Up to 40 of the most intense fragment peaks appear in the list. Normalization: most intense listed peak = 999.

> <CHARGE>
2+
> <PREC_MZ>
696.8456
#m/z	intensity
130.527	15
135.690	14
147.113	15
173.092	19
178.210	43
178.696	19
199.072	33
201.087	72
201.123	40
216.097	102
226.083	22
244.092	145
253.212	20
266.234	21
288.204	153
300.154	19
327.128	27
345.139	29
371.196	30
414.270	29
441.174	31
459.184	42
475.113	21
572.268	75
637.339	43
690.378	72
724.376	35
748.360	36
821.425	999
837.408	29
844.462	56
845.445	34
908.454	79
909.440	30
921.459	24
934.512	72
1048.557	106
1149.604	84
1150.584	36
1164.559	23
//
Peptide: NETNLPSPHDLR - 0.99
Mods: none
Cleavages seen: 7 of 11
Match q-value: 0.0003
Source protein: 1-phosphatidylinositol 4,5-bisphosphate phosphodiesterase gamma (LOC113505041, A0A7E5WSW5)
Location: 435-446
Protein's organism: Trichoplusia ni
Measured neutral mass: 1391.677 Da
Stretches of unproven order: N1-E2, P8-D10, L11-R12
Matched peaks: {"821.425": "y7", "288.204": "y2", "244.092": "b2", "1048.557": "y9", "216.097": "a2", "1149.604": "y10", "572.268": "b5", "934.512": "y8", "637.339": "y5", "459.184": "b4", "724.376": "y6", "441.174": "b4-H2O", "345.139": "b3", "327.128": "b3-H2O", "226.083": "b2-H2O"}

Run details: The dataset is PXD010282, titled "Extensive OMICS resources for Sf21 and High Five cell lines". The study covers Spodoptera frugiperda and Trichoplusia ni. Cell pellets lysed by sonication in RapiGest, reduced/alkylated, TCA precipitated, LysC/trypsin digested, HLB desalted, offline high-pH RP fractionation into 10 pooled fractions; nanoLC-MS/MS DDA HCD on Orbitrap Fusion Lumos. Sample conditions: strain: High Five; material: cells; extract: tryptic peptides, high pH reversed-phase prefractionated; method: MaxQuant Andromeda peak list, HCD FTMS. The digestion used trypsin. These are deconvoluted peaks, so an ion of higher charge, the precursor included, can appear at its 1+ m/z.